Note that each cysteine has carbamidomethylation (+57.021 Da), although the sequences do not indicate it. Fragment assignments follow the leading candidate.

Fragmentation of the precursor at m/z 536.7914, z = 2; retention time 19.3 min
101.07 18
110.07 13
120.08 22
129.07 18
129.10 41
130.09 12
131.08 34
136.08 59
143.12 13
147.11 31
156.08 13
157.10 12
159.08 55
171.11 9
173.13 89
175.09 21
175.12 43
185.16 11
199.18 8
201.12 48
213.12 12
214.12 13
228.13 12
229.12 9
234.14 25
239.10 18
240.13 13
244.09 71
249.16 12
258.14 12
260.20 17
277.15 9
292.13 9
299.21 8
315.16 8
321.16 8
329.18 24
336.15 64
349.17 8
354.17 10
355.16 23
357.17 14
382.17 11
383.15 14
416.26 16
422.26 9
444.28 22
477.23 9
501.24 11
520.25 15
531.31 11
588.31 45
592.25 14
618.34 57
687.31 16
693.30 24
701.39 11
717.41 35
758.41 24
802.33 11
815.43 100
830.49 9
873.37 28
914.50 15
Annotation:
175.12	y1 +R
416.26	y3 +QI
588.31	y5 +GD
701.39	y6 +L
758.41	y7 +G
815.43	y8 +G
914.50	y9 +V
159.08	b2 +SA
258.14	b3 +V
315.16	b4 +G
240.13	b3-H2O
354.17	b5-H2O
131.08	a2
214.12	int(VGG)
228.13	int(AVG)
357.17	int(DQI)
101.07	imm(Q)
Likeliest peptide: SAVGGLGDQIR
Confidence in the match: 99%
Monoisotopic mass: 1071.5673 Da
Bonds covered: 7 of 10
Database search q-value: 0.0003
Measured neutral mass: 1071.568 Da
Specificity: one end was not made by the enzyme

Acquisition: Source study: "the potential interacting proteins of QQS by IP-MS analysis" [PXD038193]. Source organism: Arabidopsis thaliana. The peptides come from proteins digested with trypsin. The measurements used LTQ as the mass spectrometer and HCD for fragmentation.